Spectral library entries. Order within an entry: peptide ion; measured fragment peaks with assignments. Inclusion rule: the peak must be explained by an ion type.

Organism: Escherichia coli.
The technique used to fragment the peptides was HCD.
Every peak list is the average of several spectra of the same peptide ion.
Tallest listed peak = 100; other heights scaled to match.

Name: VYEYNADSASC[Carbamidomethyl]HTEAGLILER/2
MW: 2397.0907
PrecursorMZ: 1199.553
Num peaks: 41
175.1190 100 y1
186.0870 20 internal NA
235.1441 87 a2
263.1389 95 b2
278.1132 18 internal YN
304.1615 34 y2
349.1498 12 internal YNA
389.1455 21 internal EYN-H2O
392.1814 91 b3
400.2182 9 y3-NH3
407.1559 13 internal EYN
417.2452 82 y3
464.1772 18 internal YNAD
530.3296 49 y4
555.2442 13 b4
643.4129 17 y5
652.2591 17 b5-NH3
669.2890 13 b5
700.4354 73 y6
740.3253 17 b6
771.4727 85 y7
855.3484 16 b7
865.4139 13 y16^2
900.5160 54 y8
922.4338 19 y17^2
995.4551 22 y18-NH3^2
1001.5619 86 y9
1003.9650 28 y18^2
1068.4869 20 y19^2
1138.6243 77 y10
1150.0118 16 y20^2
1190.5502 26 p-H2O^2
1191.0479 45 p-NH3^2
1298.6549 52 y11
1385.6836 99 y12
1397.5372 18 b12
1456.7194 46 y13
1543.7549 86 y14
1658.7816 63 y15
1729.8114 43 y16
1843.8586 38 y17
Match confidence: confident, 99%